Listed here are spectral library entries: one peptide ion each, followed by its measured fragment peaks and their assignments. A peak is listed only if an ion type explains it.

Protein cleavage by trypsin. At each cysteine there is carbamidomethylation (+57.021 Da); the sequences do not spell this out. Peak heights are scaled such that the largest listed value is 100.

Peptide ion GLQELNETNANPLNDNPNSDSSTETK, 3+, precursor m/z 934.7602
mz=211.1443 y=11 id=internal PL
mz=212.1026 y=10 id=internal NP
mz=230.0772 y=7 id=internal ND
mz=248.1605 y=26 id=y2
mz=258.1082 y=24 id=internal QE
mz=299.1706 y=20 id=b3
mz=325.1866 y=21 id=internal NPL
mz=371.1926 y=8 id=internal LQE
mz=377.2039 y=8 id=y3
mz=411.1881 y=8 id=b4-17
mz=428.2139 y=26 id=b4
mz=440.2132 y=21 id=internal PLND
mz=478.2510 y=11 id=y4
mz=533.2380 y=7 id=y10^2+
mz=541.2972 y=17 id=b5
mz=554.2585 y=16 id=internal PLNDN
mz=565.2811 y=9 id=y5
mz=652.3150 y=28 id=y6
mz=767.3459 y=20 id=y7
mz=784.3860 y=9 id=b7
mz=809.8615 y=10 id=y15^2+
mz=854.3735 y=26 id=y8
mz=968.4161 y=18 id=y9
mz=1048.4465 y=11 id=y10-17
mz=1065.4691 y=100 id=y10
mz=1070.5123 y=11 id=b10
mz=1166.5461 y=8 id=b11-18
mz=1167.5264 y=10 id=b11-17
mz=1179.5142 y=27 id=y11
mz=1184.5543 y=14 id=b11
mz=1294.5310 y=23 id=y12
mz=1391.5604 y=12 id=y13-17
mz=1408.5782 y=39 id=y13
mz=1601.6777 y=9 id=y15-17
mz=1618.7170 y=16 id=y15
Confidence in the match: 99%

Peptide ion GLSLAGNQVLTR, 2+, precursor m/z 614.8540
mz=86.0964 y=100 id=immonium L/I
mz=87.0553 y=4 id=immonium N
mz=101.0707 y=5 id=immonium Q
mz=143.1178 y=43 id=a2
mz=157.1337 y=4 id=internal LA-28
mz=171.1127 y=32 id=b2
mz=173.1282 y=32 id=internal LS-28
mz=175.1189 y=17 id=y1
mz=185.1290 y=4 id=internal LA
mz=201.1238 y=21 id=internal LS
mz=240.1339 y=32 id=b3-18
mz=258.1449 y=32 id=b3
mz=276.1657 y=13 id=y2
mz=329.1813 y=5 id=internal SLAG
mz=353.2172 y=14 id=b4-18
mz=389.2496 y=15 id=y3
mz=488.3171 y=13 id=y4
mz=730.4192 y=11 id=y6
mz=787.4402 y=85 id=y7
mz=858.4786 y=70 id=y8
mz=971.5671 y=8 id=y9
mz=1058.5918 y=11 id=y10
mz=1059.5875 y=11 id=y10 iso1
Confidence in the match: 99%

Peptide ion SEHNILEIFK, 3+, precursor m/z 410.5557
mz=86.0964 y=100 id=immonium L/I
mz=87.0554 y=2 id=immonium N
mz=101.1073 y=1 id=immonium K
mz=102.0549 y=3 id=immonium E
mz=110.0712 y=19 id=immonium H
mz=120.0807 y=28 id=immonium F
mz=129.1021 y=21 id=y1-18
mz=130.0863 y=15 id=y1-17
mz=147.1127 y=25 id=y1
mz=215.1392 y=5 id=internal LE-28
mz=243.1334 y=6 id=internal LE
mz=252.1088 y=5 id=internal HN
mz=276.1704 y=4 id=y2-18
mz=294.1809 y=25 id=y2
mz=336.1283 y=4 id=b3-18
mz=354.1407 y=5 id=b3
mz=407.2626 y=3 id=y3
mz=440.1857 y=1 id=a4
mz=468.1830 y=17 id=b4
mz=518.2961 y=6 id=y4-18
mz=536.3127 y=7 id=y4
mz=553.2725 y=3 id=a5
mz=581.2679 y=10 id=b5
mz=649.3882 y=1 id=y5
Confidence in the match: 99%